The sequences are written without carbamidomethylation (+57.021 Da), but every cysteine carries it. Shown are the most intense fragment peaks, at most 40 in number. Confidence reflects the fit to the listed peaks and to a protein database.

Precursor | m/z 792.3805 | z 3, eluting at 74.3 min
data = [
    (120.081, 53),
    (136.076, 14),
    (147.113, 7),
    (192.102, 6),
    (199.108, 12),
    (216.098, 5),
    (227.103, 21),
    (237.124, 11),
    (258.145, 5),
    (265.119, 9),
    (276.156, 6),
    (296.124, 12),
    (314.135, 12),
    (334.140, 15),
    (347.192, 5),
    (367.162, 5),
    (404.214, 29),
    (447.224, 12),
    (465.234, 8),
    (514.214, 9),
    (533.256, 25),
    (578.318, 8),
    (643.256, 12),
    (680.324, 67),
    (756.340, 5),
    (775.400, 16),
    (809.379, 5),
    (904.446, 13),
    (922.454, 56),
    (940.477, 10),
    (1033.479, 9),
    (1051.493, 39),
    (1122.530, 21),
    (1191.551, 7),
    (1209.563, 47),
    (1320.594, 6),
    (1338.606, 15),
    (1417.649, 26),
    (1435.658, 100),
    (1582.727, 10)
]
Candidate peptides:
  YTSLINTFPESAEELFEGAEK	99%
Molecular formula: C107H159N23O38
Precursor error: -0.8 ppm
Explained intensity: 97%
Cleavages seen: 16 of 20
Precursor neutral mass: 2374.120 Da
Order not fixed by the main ion series: Y1-T2, S3-L4, N6-F8
Fragment assignments: F immonium = 120.081; Y immonium = 136.076; y1 = 147.113; int. PE-CO = 199.108; int. NT = 216.098; int. PE = 227.103; a2 = 237.124; y2-H2O = 258.145; b2 = 265.119; y2 = 276.156; int. PES-H2O = 296.124; int. PES = 314.135; b3-H2O = 334.140; y3 = 347.192; y4 = 404.214; b4-H2O = 447.224; b4 = 465.234; int. PESAE = 514.214; y5 = 533.256; b5 = 578.318; int. PESAEE = 643.256; y6 = 680.324; b7-H2O = 775.400; y8-H2O = 904.446; y8 = 922.454; b8 = 940.477; y9-H2O = 1033.479; y9 = 1051.493; y10 = 1122.530; y11-H2O = 1191.551; y11 = 1209.563; y12-H2O = 1320.594; y12 = 1338.606; y13-H2O = 1417.649; y13 = 1435.658; b14 = 1582.727

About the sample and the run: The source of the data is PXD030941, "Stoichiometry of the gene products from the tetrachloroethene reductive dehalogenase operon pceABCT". Proteins were cut into peptides with trypsin. Instrument of acquisition: Orbitrap Exploris 480.